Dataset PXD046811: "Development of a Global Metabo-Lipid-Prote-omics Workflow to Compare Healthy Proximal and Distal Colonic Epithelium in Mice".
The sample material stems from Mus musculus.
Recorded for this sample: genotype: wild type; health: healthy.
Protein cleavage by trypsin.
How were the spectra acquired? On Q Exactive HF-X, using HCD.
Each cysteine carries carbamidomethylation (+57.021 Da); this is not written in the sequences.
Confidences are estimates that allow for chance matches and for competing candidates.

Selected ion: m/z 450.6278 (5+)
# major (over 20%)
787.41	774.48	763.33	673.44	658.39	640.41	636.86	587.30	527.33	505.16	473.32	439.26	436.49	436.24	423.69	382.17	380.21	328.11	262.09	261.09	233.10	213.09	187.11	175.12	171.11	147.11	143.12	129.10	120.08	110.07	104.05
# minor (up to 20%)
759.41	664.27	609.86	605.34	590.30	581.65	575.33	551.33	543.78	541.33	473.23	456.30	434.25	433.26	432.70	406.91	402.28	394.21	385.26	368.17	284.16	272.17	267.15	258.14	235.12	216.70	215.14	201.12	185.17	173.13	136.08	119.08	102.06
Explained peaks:
102.06: E immonium
110.07: H immonium
129.10: y1-H2O
136.08: Y immonium
147.11: y1
382.17: b7^2
394.21: y6^2
543.78: y9^2
575.33: y4
587.30: y10^2
763.33: b7
787.41: y6
Likeliest peptide: VPGHEDQVTISGLEPDHKYK (confidence 90%)
Modifications: none; Elemental formula: C99H153N27O33; Theoretical neutral mass: 2248.1124 Da; Precursor error: -4.3 ppm; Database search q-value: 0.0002; Stretches of unproven order: V1-Q7, V8-I10, G12-E14, P15-D16, H17-Y19